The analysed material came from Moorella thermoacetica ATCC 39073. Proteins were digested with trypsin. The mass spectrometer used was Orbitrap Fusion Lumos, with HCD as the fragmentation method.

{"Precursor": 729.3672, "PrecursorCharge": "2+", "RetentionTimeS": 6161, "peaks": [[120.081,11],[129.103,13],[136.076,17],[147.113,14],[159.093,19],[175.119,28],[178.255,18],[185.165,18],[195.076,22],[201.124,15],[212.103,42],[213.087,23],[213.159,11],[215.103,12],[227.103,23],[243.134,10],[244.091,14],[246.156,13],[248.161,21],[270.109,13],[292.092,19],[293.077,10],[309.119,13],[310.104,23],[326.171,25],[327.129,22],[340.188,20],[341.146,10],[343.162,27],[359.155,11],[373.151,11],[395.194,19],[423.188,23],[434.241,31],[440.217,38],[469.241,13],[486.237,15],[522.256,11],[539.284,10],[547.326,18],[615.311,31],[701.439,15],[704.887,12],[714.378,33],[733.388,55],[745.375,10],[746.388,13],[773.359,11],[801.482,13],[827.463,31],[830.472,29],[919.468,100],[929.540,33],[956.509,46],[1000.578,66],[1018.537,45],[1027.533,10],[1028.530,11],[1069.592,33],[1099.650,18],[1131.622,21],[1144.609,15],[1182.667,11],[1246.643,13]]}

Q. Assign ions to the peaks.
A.
- y(7), 919.468
- y(6), 733.388
- y(8), 1018.537
- b(2), 212.103
- b(4), 440.217
- y(3), 434.241
- y(10)-NH3²⁺, 615.311
- int PDL, 326.171
- b(3)-NH3, 310.104
- b(4)-NH3, 423.188
- int PD, 213.087
- b(2)-NH3, 195.076
- b(3), 327.129
- y(2), 248.161
- y(9), 1131.622
- immonium W, 159.093
- y(4), 547.326
- int LV-CO, 185.165
- int WGEL, 486.237
- y(1), 147.113
- y(1)-H2O, 129.103
- y(10), 1246.643
- b(3)-H2O, 309.119
- b(5)-NH3, 522.256
- int LV, 213.159
- int WGE, 373.151
- b(5), 539.284
- int EL, 243.134

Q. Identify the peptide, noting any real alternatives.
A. NPDLVWGELWTK
Estimated confidence: 0.90
Alternatives: none

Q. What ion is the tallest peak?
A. Peak at m/z 919.468, assigned y(7): the last 7 residues (WGELWTK), charge 1+.

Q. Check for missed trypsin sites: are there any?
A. The peptide contains none.

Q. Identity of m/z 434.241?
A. It is y(3) at m/z 434.241: the last 3 residues (WTK), charge 1+.